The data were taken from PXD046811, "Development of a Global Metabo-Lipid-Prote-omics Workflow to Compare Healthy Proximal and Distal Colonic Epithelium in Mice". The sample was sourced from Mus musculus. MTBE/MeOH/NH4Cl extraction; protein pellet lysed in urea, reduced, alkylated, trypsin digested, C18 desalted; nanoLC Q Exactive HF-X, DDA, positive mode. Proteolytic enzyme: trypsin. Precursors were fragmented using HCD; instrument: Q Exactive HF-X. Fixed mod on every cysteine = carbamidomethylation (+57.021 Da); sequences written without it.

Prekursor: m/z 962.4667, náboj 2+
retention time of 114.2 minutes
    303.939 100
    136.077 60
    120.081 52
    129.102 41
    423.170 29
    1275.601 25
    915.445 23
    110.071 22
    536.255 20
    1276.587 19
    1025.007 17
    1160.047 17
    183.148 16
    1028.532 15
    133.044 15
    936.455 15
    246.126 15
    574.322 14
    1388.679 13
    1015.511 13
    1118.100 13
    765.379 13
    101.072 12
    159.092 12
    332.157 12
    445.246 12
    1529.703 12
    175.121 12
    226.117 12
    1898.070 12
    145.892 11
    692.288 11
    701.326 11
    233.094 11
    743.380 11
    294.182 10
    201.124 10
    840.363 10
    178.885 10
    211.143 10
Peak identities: {"915.445": "y8", "1028.532": "y9 +I", "1275.601": "y11 +SC", "1388.679": "y12 +I", "423.170": "b3 +VYC", "536.255": "b4 +I", "129.102": "y1-H2O", "120.081": "imm(F)", "133.044": "imm(C(cam))", "136.077": "imm(Y)"}
Proposed peptides:
- VYCIISCIGCFGLFSK [high]
Modified residues: only the fixed ones; Molecular formula: C87H134N20O23S3; Precursor mass error: +5.0 ppm; Matched intensity: 38%; Precursor neutral mass: 1922.919 Da